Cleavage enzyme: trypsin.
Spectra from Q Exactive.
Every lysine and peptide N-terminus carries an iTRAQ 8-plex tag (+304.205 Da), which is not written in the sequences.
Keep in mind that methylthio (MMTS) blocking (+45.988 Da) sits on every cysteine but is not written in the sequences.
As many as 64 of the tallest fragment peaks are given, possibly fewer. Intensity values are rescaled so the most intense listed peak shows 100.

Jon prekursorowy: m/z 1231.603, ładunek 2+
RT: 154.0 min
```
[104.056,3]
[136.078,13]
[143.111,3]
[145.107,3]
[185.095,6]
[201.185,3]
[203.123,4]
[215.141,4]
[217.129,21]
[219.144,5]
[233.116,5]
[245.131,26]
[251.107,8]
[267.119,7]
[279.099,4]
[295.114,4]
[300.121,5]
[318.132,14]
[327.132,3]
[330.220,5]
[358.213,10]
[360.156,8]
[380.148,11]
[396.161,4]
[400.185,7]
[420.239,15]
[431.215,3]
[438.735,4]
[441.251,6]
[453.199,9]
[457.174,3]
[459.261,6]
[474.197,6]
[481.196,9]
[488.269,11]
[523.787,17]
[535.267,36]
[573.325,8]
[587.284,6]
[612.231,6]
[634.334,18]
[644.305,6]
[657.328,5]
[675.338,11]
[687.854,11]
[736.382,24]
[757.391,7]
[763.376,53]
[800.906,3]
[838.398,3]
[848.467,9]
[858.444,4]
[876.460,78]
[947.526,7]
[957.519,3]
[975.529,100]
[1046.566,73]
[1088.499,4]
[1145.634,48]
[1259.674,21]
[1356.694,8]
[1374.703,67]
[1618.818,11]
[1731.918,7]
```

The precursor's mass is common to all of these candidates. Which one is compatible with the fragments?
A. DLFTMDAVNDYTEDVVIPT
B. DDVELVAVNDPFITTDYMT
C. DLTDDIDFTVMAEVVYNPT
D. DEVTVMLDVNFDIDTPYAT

B, sequence DDVELVAVNDPFITTDYMT. The b and y ions that match come to 1 for A, 14 for B, 1 for C and 2 for D.

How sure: 0.99
Assigned peaks:
251.107,y2+
279.099,internal-DY
300.121,internal-TTD-H2O
318.132,internal-TTD
327.132,internal-NDP
358.213,internal-PFI
360.156,internal-DPF
380.148,internal-TDY
396.161,y3-H2O+
400.185,internal-AVND
420.239,b1+
431.215,internal-ITTD
459.261,internal-PFIT
474.197,internal-NDPF
481.196,internal-TTDY
535.267,b2+
612.231,y5-H2O+
634.334,b3+
675.338,internal-PFITTD
763.376,b4+
848.467,a5+
858.444,b5-H2O+
876.460,b5+
957.519,b6-H2O+
975.529,b6+
1046.566,b7+
1088.499,y9+
1145.634,b8+
1259.674,b9+
1356.694,b10-H2O+
1374.703,b10+
1618.818,b12+
1731.918,b13+